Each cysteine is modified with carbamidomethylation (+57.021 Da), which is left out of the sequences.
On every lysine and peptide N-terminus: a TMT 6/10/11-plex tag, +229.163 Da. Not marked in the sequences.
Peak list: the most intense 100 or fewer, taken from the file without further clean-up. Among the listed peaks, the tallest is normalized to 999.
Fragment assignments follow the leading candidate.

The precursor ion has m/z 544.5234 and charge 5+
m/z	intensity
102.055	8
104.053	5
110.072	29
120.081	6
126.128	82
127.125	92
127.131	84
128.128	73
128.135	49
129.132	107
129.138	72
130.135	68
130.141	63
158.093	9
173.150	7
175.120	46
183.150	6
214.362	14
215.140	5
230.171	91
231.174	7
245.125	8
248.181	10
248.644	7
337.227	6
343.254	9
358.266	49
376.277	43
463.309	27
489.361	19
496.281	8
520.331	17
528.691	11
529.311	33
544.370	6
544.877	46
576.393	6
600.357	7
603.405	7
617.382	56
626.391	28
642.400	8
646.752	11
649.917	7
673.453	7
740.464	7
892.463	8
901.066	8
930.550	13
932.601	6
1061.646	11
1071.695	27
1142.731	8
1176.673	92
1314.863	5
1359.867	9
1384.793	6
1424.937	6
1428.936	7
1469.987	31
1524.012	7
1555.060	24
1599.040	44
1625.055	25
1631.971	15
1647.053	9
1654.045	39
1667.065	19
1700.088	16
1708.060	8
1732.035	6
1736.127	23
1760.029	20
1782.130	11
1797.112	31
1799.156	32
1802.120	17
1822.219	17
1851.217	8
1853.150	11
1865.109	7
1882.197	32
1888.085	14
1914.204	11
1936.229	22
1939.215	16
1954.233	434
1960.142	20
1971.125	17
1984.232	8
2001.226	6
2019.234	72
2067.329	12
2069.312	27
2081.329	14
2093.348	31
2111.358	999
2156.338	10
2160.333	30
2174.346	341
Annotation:
mz,ion
376.277,y1
463.309,y2
520.331,y3
617.382,y4
932.601,b4
1061.646,b5
1176.673,b6
1760.029,b9
1888.085,b10
358.266,y1-H2O
600.357,y4-NH3
649.917,y8-H2O^2+
1971.125,b11-H2O
1732.035,a9
102.055,E immonium
104.053,M immonium
230.171,whole tag
126.128,tag reporter
127.125,tag reporter
127.131,tag reporter
128.128,tag reporter
128.135,tag reporter
129.132,tag reporter
129.138,tag reporter
130.135,tag reporter
130.141,tag reporter
231.174,whole tag 13C
What it could be:
* MKLTEDPEKQTLPGSK [90%]
Modified residues: only the fixed ones; Monoisotopic mass: 2717.5809 Da; Error: -0.1 ppm; Matched intensity: 29%; Bond coverage: 9 of 15; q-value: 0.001; From protein: Nicotinate phosphoribosyltransferase (NAPRT, Q6XQN6); Protein's organism: Homo sapiens; Observed mass: 2717.581 Da; Residues the ladder does not order: M1-T4, P7-K9, T11-L12

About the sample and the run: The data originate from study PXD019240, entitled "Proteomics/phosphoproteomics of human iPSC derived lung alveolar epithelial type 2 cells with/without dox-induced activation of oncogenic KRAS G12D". organism=Homo sapiens. Sample conditions: strain: iPSC line with NKX2-1 GFP and SFTPC tdTomato reporters; material: iPSC-derived alveolar epithelial type 2 cells; genotype: doxycycline-inducible KRAS G12D in AAVS1; extract: whole proteome; tmt mix: doxycycline vs vehicle. Digestion: trypsin. Acquired on Q Exactive HF-X. Peaks come from MaxQuant's processed lists, in which most multiply charged fragments are given as 1+.